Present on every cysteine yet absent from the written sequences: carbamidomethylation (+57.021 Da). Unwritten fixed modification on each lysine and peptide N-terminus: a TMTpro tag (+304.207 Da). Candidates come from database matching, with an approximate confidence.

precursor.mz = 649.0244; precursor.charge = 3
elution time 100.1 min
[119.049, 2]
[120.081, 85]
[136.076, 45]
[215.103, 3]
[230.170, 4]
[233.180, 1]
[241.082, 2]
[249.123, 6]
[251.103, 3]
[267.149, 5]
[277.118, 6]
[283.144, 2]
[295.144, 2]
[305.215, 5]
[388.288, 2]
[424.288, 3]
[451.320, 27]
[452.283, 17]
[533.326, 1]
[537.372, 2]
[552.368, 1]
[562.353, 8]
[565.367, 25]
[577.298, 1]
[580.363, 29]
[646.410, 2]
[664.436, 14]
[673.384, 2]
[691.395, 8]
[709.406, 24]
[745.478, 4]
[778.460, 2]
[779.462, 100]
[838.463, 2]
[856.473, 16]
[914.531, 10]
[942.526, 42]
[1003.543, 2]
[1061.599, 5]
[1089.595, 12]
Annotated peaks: 120.081 (F immonium), 136.076 (Y immonium), 215.103 (VD internal), 249.123 (FE-CO internal), 267.149 (FF-CO internal), 277.118 (FE internal), 295.144 (FF internal), 305.215 (whole tag), 424.288 (a1), 451.320 (y1), 452.283 (b1), 537.372 (a2), 562.353 (y2-H2O), 565.367 (b2), 580.363 (y2), 664.436 (b3), 691.395 (y3-H2O), 709.406 (y3), 779.462 (b4), 838.463 (y4-H2O), 856.473 (y4), 914.531 (a5), 942.526 (b5), 1003.543 (y5), 1061.599 (a6), 1089.595 (b6)
Sequences that fit:
  FIVDYFFEEK (98%)
Chemical formula: C83[13C]14H139N13[15N]4O24
Precursor mass error: -0.8 ppm
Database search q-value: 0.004
Protein's organism: Rattus norvegicus
Neutral mass: 1944.051 Da
Order taken from the database: none

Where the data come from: The sample comes from Rattus norvegicus. Sample details: material: hippocampus; time: young adult (8 weeks old at start); tmt mix: ethanol gavage and water gavage rats; fraction: 11. Proteins were cut into peptides with trypsin. Source instrument: Q Exactive HF.